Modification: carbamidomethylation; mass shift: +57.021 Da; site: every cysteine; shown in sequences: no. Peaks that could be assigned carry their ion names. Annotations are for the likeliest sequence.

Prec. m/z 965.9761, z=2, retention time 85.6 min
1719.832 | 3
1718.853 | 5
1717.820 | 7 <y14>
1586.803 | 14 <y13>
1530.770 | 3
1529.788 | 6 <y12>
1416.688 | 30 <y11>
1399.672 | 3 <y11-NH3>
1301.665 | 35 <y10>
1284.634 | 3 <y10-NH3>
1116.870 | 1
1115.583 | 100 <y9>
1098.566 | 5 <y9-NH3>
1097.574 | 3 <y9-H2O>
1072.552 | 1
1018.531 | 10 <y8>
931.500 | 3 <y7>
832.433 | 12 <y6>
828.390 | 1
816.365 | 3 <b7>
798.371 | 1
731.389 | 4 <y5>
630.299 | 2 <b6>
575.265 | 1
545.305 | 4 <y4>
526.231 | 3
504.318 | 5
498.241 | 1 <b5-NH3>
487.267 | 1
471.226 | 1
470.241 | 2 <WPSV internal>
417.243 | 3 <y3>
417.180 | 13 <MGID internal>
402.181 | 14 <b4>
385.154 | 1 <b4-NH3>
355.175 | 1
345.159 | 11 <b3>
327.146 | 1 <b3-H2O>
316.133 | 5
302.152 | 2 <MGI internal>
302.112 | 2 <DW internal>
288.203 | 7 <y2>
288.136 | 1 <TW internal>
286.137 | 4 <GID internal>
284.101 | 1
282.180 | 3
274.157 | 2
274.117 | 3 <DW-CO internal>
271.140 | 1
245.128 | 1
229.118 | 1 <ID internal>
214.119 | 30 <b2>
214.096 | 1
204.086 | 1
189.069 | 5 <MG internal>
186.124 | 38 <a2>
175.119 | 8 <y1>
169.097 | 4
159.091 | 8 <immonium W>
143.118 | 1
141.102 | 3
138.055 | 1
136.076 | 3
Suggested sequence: NVMGIDWPSVTWQELR, probability 99%
Matched intensity: 87%; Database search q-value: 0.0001; Protein: Uncharacterized protein (DPMN_163179, A0A9D4ERL0); Protein positions: 109-124; Organism: Dreissena polymorpha; Observed mass: 1929.938 Da; Order taken from the database: N1-V2

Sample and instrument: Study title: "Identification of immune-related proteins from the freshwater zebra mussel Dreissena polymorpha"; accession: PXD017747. The sample comes from Dreissena polymorpha. Digestion was done with trypsin. Recorded on Q Exactive HF.